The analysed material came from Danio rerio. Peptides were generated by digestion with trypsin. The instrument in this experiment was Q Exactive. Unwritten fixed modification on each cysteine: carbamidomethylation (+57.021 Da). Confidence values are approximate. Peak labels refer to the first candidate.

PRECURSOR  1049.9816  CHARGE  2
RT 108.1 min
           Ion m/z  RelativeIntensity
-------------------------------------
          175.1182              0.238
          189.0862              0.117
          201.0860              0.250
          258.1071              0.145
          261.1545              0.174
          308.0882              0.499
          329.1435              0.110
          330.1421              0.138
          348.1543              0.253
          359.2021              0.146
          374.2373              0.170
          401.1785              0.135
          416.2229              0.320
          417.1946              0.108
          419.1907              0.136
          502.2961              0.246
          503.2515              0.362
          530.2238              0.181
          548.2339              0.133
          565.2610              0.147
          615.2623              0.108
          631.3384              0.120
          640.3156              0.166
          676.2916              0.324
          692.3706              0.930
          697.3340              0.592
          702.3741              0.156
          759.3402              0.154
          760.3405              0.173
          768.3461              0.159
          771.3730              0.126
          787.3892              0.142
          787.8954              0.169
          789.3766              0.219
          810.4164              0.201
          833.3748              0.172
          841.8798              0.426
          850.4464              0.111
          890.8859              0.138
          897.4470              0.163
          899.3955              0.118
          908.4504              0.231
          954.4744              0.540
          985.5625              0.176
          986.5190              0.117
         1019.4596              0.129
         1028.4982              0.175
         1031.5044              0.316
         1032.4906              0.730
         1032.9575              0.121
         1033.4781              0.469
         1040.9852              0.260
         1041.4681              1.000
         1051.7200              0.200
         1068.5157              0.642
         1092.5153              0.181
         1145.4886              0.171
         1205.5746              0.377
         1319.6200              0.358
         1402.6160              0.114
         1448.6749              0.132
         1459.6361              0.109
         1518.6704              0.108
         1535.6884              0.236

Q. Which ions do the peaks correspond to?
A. 175.1182 [y(1)], 189.0862 [b(2)], 329.1435 [SGPS internal], 359.2021 [y(3)], 416.2229 [y(4)], 417.1946 [b(4)], 503.2515 [y(5)], 640.3156 [y(6)], 697.3340 [y(7)], 759.3402 [y(15)-H2O^2], 768.3461 [y(15)^2], 810.4164 [y(8)], 841.8798 [y(16)^2], 890.8859 [y(17)-NH3^2], 897.4470 [y(9)], 899.3955 [y(17)^2], 954.4744 [y(10)], 1041.4681 [precursor-NH3^2], 1068.5157 [y(11)], 1145.4886 [b(10)], 1205.5746 [y(12)], 1319.6200 [y(13)], 1402.6160 [b(13)], 1459.6361 [b(14)], 1518.6704 [y(15)-NH3], 1535.6884 [y(15)]

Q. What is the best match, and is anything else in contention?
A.
1. TSLDFSENHNGSIGHSGPSR - 99%